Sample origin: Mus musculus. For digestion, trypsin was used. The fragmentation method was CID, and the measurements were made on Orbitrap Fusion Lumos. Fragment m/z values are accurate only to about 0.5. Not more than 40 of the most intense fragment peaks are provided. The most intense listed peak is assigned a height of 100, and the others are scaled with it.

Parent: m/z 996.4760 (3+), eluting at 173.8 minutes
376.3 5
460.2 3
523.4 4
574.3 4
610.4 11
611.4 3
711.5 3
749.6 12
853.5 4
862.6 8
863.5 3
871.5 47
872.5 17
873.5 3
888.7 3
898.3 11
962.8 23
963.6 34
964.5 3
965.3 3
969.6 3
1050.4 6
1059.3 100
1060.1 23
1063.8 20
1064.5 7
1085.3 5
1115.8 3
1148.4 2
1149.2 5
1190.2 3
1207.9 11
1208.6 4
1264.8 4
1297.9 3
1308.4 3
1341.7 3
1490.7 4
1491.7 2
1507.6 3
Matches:
- (+229.16)-DDNPSLPPFERPEAEAMC(+47.98)TSFK(+229.16): 0.90
Error: -1.1 ppm
Bond coverage: 14 of 21
Source protein: Albumin (Alb, P07724)
Protein positions: 131-152
Order not shown by the fragments: D1-D2, P4-S5, P7-F9, P12-A14, A16-M17
Identified fragments: y1+ (376.3); y2+ (523.4); y3+ (610.4); y4+ (711.5); y11+ (1490.7); y13++ (888.7); y16++ (1059.3); y17++ (1115.8); y19++ (1207.9); y20++ (1264.8); b2+ (460.2); b3+ (574.3); b6+ (871.5); b10+ (1341.7); b11++ (749.6); b14++ (898.3); b15++ (962.8); b17++ (1063.8); b13++ or y5+ (862.6); y3+ isotope (611.4); b6+ isotope (872.5); y11+ isotope (1491.7)